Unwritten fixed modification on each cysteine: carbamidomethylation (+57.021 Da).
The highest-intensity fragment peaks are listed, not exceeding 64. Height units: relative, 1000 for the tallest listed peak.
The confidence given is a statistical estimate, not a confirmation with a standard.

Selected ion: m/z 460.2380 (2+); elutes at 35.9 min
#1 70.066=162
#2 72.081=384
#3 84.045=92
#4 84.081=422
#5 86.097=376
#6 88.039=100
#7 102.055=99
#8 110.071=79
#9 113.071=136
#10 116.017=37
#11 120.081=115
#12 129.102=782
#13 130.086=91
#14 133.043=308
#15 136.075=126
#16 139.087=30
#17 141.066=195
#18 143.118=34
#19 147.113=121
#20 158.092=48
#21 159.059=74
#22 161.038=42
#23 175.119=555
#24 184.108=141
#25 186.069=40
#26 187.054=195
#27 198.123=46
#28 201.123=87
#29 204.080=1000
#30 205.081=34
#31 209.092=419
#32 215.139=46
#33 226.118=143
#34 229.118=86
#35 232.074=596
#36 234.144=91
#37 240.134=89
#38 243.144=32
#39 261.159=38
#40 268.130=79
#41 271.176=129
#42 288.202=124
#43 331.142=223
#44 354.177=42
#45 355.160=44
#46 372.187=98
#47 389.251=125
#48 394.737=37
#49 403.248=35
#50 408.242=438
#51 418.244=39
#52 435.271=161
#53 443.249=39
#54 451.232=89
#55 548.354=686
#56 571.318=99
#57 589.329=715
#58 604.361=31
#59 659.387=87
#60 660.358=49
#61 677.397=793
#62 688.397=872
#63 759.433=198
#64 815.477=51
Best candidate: CAVEATLR
P(correct): 99%
Modified residues: only the fixed ones; Elemental formula: C37H66N12O13S; Calculated monoisotopic mass: 918.4593 Da; Explained intensity: 49%; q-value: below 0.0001; Measured neutral mass: 918.461 Da; Residues whose order the peaks leave open: E4-A5
Peak assignments: 175.119 y1+, 288.202 y2+, 389.251 y3+, 589.329 y5+, 688.397 y6+, 759.433 y7+, 232.074 b2+, 331.142 b3+, 158.092 y1-NH3+, 271.176 y2-NH3+, 571.318 y5-H2O+, 133.043 a1+, 204.080 a2+, 451.232 precursor-H2O++, 201.123 VE-CO internal, 215.139 TL internal, 229.118 VE internal, 72.081 Imm-V, 84.045 Imm-E-H2O, 86.097 Imm-L/I, 102.055 Imm-E
Probably co-isolated: NKEIFLR [z=2] - 243.144 b2+, 372.187 b3+, 435.271 y3+, 548.354 y4+, 677.397 y5+

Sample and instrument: In terms of species, the sample is from Mytilus edulis. Sample details: material: digestive gland mitochondria; extract: phosphoprotein enrichment; treatment: normoxic control. Protease: trypsin. Recorded on Q Exactive.